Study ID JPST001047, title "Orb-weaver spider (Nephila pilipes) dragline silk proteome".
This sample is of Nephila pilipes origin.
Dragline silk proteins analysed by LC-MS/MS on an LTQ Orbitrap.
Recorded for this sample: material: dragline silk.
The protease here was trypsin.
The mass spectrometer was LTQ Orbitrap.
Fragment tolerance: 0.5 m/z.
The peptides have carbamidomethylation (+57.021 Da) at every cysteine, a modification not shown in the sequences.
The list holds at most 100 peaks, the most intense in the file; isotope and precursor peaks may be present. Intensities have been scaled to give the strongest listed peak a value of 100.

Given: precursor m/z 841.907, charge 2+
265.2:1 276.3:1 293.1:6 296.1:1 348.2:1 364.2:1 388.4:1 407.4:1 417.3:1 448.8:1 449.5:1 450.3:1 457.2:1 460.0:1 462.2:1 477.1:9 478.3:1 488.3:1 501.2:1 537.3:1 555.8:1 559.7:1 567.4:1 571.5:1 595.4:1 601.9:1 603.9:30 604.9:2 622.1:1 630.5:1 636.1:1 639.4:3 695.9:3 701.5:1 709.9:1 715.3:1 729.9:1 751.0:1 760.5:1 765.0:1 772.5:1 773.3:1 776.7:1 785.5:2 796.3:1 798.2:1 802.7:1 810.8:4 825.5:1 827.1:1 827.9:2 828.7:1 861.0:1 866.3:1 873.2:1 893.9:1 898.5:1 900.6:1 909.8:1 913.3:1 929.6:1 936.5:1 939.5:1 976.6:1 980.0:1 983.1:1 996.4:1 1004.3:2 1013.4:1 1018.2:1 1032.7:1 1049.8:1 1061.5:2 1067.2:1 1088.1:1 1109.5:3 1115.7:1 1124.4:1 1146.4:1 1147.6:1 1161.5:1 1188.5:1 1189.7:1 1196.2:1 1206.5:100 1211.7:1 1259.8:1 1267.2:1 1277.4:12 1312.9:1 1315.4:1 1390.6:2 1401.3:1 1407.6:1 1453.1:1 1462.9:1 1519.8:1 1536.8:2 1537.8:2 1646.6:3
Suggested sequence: YEIAPPNFDVNFEK 99%
Modified residues: none
Elemental formula: C79H111N17O24
Calculated monoisotopic mass: 1681.7988 Da
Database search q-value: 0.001
Neutral mass: 1681.799 Da
Residues the ladder does not order: Y1-E2, P6-N7, F8-K14
Ion assignments:
m/z 1109.5: y9
m/z 1206.5: y10
m/z 603.9: y10^2+
m/z 1277.4: y11
m/z 639.4: y11^2+
m/z 695.9: y12^2+
m/z 293.1: b2
m/z 477.1: b4
m/z 785.5: b7
m/z 478.3: b4 M+1